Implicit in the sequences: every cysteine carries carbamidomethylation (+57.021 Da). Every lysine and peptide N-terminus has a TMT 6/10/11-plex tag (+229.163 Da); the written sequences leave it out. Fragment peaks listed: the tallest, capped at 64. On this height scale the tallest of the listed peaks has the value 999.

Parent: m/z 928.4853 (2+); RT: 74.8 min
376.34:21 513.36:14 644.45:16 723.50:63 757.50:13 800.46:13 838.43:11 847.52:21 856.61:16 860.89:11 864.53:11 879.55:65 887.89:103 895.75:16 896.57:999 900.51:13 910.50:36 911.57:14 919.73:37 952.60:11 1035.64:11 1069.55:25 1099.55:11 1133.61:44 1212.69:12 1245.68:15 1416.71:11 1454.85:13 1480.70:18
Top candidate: TANQLM(ox)NDFAEK (very high, 99%)
Modified residues: oxidation on M6
Intensity explained: 12%
From protein: DNA repair protein RAD50 (RAD50, Q92878)
Location: 410-421
Precursor neutral mass: 1854.956 Da
Residues the ladder does not order: T1-Q4, M6-D8, F9-E11
Fragment matches: 723.50 is y4+; 1133.61 is b8+; 919.73 is precursor-H2O++; 376.34 is y1+; 644.45 is b4+; 757.50 is b5+

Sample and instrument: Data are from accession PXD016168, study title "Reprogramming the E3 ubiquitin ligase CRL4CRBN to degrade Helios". Sample organism: Homo sapiens. Conditions of this sample: run type: fraction series; strain: Jurkat; material: cells; health: T-cell acute lymphoblastic leukemia cell line; time: 4 hours; tmt channels: vehicle (DMSO) x3, ALV1 1 µM, ALV2 1 µM; fraction: 8. Proteolysis: trypsin. Precursors were fragmented using CID; instrument: Orbitrap Fusion Lumos. MS2 resolution: low (0.5 m/z tolerance).